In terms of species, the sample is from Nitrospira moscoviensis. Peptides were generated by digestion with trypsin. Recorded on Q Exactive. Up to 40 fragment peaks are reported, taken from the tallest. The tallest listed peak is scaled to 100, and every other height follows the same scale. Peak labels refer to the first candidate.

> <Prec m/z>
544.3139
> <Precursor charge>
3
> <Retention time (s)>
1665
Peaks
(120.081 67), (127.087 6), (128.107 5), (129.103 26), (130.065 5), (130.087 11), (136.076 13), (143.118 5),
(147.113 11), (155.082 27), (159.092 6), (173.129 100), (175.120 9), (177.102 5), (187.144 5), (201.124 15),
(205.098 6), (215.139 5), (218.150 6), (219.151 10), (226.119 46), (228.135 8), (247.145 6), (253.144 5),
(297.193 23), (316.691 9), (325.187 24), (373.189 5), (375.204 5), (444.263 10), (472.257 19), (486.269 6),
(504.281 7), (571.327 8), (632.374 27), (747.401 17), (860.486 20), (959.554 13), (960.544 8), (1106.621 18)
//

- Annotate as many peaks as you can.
  * 147.113 = y1 +K
* 632.374 = y5
* 316.691 = y5++
* 747.401 = y6 +D
* 860.486 = y7 +L
* 959.554 = y8 +V
* 1106.621 = y9 +F
* 201.124 = b2 +SL
* 129.103 = y1-H2O
* 130.087 = y1-NH3
* 173.129 = a2
* 127.087 = int PG-CO
* 155.082 = int PG
* 219.151 = int VF-CO
* 226.119 = int PGA
* 228.135 = int GAV
* 247.145 = int VF
* 325.187 = int PGAV
* 375.204 = int GAVF
* 472.257 = int PGAVF
* 486.269 = int LDTR
* 571.327 = int PGAVFV
* 120.081 = immonium F

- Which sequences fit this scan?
  1) SLPGAVFVLDTRVEK - 99%

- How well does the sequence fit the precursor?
  We calculate m/z 544.3103, so the error is +6.7 ppm.